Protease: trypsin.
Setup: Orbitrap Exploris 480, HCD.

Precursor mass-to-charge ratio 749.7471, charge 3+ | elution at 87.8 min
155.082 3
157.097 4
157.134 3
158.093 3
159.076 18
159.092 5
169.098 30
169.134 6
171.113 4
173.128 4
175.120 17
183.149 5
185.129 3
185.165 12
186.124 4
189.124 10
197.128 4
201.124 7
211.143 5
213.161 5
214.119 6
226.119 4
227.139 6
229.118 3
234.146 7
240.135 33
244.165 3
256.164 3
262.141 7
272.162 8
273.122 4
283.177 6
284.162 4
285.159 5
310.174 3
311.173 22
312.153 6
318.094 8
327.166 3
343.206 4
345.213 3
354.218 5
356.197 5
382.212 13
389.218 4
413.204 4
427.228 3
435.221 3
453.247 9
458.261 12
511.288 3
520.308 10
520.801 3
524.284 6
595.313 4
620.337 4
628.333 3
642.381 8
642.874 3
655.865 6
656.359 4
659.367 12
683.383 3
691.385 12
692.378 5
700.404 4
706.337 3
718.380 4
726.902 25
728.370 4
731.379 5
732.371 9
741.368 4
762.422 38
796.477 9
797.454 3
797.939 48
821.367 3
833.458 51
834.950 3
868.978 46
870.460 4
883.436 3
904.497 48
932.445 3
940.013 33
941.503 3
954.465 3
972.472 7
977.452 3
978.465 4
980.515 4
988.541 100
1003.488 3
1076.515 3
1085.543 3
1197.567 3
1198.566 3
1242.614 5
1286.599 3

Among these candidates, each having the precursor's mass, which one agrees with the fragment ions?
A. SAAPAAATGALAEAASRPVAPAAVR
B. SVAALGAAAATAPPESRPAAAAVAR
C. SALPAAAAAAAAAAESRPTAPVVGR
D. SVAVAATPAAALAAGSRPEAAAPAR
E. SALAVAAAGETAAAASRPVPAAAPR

C
In terms of matched b and y ions, the counts are 4 for A, 1 for B, 16 for C, 2 for D and 6 for E.

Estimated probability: 99%
Marked peaks: 988.54 [y22^2+] | 833.46 [y18^2+] | 797.94 [y17^2+] | 904.50 [y20^2+] | 868.98 [y19^2+] | 762.42 [y16^2+] | 940.01 [y21^2+] | 240.14 [int(PAA)] | 169.10 [int(PA)] | 726.90 [y15^2+] | 311.17 [int(PAAA)] | 159.08 [b2] | 175.12 [y1] | 382.21 [int(PAAAA)] | 691.39 [y14^2+] | 659.37 [y22^3+] | 520.31 [y10^2+] | 453.25 [int(PAAAAA)] | 796.48 [y8] | 272.16 [b3] | 655.87 [y13^2+] | 214.12 [int(AAA)] | 169.13 [int(PV-CO)] | 285.16 [int(AAAA)] | 211.14 [int(LP)] | 183.15 [int(LP-CO)] | 197.13 [int(PV)] | 157.10 [int(VG)] | 244.17 [a3] | 158.09 [y1-NH3] | 256.16 [int(VVG)] | 157.13 [int(AL-CO)] | 185.13 [int(AL)] | 511.29 [b6]